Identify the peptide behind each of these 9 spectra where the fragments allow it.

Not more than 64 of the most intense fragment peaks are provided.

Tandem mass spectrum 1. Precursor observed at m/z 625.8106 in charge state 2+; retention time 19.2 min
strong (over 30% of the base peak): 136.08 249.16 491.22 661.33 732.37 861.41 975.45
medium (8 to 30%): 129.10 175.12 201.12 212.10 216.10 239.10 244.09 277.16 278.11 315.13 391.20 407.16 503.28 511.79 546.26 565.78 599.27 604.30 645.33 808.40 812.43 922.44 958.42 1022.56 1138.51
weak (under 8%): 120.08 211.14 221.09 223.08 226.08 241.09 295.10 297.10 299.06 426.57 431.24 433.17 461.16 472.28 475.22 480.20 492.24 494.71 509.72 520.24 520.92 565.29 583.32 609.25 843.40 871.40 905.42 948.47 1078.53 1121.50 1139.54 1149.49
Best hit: ATGVNYVDAQGR (confidence 0.95)
Mods: none; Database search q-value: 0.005; Measured neutral mass: 1249.607 Da
Fragment assignments: 136.08 -> immonium Y; 175.12 -> y1; 922.44 -> y8; 546.26 -> y5; 645.33 -> y6; 808.40 -> y7; 212.10 -> b3-H2O; 1078.53 -> y10; 431.24 -> y4; 905.42 -> y8-NH3

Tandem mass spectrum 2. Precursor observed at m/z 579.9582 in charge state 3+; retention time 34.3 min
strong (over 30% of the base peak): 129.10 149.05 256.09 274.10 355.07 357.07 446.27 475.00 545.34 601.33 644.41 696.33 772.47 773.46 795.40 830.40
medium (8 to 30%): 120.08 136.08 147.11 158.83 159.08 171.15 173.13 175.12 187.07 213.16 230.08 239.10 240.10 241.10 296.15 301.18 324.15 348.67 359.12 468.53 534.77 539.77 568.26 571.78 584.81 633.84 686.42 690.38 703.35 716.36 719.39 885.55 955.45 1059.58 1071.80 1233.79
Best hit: DNELVVLHDHYLDR (confidence 0.75)
Measured neutral mass: 1736.853 Da
Fragment assignments: 175.12 -> y1; 230.08 -> b2; 690.38 -> y11²⁺; 534.77 -> y8²⁺; 633.84 -> y10²⁺; 955.45 -> y7; 703.35 -> y5; 716.36 -> b12-NH3²⁺; 136.08 -> immonium Y; 359.12 -> b3

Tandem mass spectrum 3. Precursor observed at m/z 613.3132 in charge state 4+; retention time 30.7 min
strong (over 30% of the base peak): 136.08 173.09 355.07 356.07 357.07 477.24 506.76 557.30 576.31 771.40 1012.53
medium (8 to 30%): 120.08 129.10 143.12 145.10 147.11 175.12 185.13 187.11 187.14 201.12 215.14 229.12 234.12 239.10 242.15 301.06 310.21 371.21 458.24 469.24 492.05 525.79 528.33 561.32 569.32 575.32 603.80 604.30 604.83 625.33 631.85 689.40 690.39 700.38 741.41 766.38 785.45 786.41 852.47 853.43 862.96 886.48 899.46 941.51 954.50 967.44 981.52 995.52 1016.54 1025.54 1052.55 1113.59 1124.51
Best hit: unknown
Measured neutral mass: 2449.224 Da

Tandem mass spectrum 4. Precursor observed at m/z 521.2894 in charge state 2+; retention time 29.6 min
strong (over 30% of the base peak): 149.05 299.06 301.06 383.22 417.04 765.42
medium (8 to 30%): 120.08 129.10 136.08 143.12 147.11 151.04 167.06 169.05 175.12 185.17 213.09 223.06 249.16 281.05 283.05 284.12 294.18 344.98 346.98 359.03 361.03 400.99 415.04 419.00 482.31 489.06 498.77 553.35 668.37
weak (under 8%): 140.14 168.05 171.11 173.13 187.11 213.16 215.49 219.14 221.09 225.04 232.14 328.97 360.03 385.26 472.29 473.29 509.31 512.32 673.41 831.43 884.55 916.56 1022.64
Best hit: LYPDAPPLR (confidence 0.98)
Mods: none; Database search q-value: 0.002; Measured neutral mass: 1040.564 Da
Fragment assignments: 383.22 -> y7²⁺; 765.42 -> y7; 136.08 -> immonium Y; 553.35 -> y5; 482.31 -> y4; 668.37 -> y6; 249.16 -> a2; 284.12 -> int. PDA; 175.12 -> y1; 385.26 -> y3

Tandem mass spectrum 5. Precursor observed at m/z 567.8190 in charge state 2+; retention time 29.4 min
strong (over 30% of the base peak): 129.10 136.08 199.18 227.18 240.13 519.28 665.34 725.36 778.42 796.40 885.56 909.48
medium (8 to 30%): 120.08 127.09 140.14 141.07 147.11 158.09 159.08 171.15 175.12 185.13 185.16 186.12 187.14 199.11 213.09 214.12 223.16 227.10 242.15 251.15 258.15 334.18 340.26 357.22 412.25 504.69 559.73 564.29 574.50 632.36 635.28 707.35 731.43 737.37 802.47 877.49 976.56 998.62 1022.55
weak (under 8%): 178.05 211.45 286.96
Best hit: GTVVLTNQFR (confidence 0.95)
Mods: none; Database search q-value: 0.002; Measured neutral mass: 1133.623 Da
Fragment assignments: 778.42 -> y6; 665.34 -> y5; 240.13 -> b3-H2O; 175.12 -> y1; 877.49 -> y7; 120.08 -> immonium F; 564.29 -> y4; 159.08 -> b2; 158.09 -> y1-NH3; 258.15 -> b3; 141.07 -> b2-H2O; 976.56 -> y8; 357.22 -> b4

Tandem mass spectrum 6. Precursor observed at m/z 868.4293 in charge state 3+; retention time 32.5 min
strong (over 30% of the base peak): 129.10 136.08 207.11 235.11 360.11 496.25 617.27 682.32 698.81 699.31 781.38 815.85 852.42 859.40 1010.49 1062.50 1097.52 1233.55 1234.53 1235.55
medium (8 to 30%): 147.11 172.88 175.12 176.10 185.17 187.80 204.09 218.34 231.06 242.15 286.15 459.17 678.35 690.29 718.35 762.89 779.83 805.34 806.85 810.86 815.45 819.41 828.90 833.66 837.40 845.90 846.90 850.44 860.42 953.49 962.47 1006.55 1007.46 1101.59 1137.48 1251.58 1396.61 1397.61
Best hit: IVDVNHGGLTISNDASGTAVADYGTR (confidence 0.90)
Mods: none; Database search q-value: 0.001; Measured neutral mass: 2602.266 Da
Fragment assignments: 136.08 -> immonium Y; 781.38 -> y7; 699.31 -> y14²⁺; 852.42 -> y8; 682.32 -> y6; 1010.49 -> y10; 1097.52 -> y11; 496.25 -> y4; 1006.55 -> b10; 185.17 -> a2; 1397.61 -> y14; 953.49 -> y9; 718.35 -> b7-NH3; 1101.59 -> b11-H2O; 242.15 -> int. AVA; 678.35 -> b6; 175.12 -> y1

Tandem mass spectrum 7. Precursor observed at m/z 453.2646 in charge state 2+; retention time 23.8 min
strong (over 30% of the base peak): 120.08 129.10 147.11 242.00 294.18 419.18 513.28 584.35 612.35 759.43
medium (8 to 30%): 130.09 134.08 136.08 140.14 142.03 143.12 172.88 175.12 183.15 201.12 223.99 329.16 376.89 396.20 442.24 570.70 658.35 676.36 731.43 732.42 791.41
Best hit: RGDIAVFK (confidence 0.85)
Mods: none; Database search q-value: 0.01; Measured neutral mass: 904.515 Da
Fragment assignments: 612.35 -> b6; 120.08 -> immonium F; 513.28 -> b5; 129.10 -> y1-H2O; 294.18 -> y2; 584.35 -> a6; 759.43 -> b7; 147.11 -> y1; 130.09 -> y1-NH3; 329.16 -> b3; 442.24 -> b4

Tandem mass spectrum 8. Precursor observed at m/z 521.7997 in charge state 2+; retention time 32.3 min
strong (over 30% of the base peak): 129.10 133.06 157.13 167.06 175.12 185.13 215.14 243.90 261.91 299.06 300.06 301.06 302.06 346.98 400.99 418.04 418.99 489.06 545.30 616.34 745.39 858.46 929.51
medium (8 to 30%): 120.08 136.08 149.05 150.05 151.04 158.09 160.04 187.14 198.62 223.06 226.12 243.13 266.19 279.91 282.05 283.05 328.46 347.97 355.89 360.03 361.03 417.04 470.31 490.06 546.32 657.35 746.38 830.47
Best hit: LALEAGELAR (confidence 0.95)
Mods: none; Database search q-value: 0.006; Measured neutral mass: 1041.585 Da
Fragment assignments: 616.34 -> y6; 745.39 -> y7; 185.13 -> b2; 858.46 -> y8; 175.12 -> y1; 545.30 -> y5; 157.13 -> a2; 929.51 -> y9; 158.09 -> y1-NH3

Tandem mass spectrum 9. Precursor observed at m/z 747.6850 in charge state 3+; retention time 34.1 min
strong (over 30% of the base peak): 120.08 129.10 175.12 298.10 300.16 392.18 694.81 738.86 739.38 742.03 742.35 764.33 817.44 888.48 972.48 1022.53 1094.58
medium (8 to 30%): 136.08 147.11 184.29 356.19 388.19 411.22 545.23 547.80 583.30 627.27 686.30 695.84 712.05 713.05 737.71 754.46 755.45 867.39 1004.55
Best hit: C(cam)HTDLHPNNTYASVEDVLR (confidence 0.90)
Mods: carbamidomethylation on C1; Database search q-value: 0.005; Measured neutral mass: 2240.033 Da
Fragment assignments: 888.48 -> y8; 739.38 -> y13²⁺; 175.12 -> y1; 298.10 -> b2; 764.33 -> b6; 972.48 -> y17²⁺; 817.44 -> y7; 136.08 -> immonium Y; 545.23 -> b9²⁺

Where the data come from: Digestion protease: trypsin. Spectra were acquired by HCD fragmentation; the instrument was LTQ Orbitrap Elite.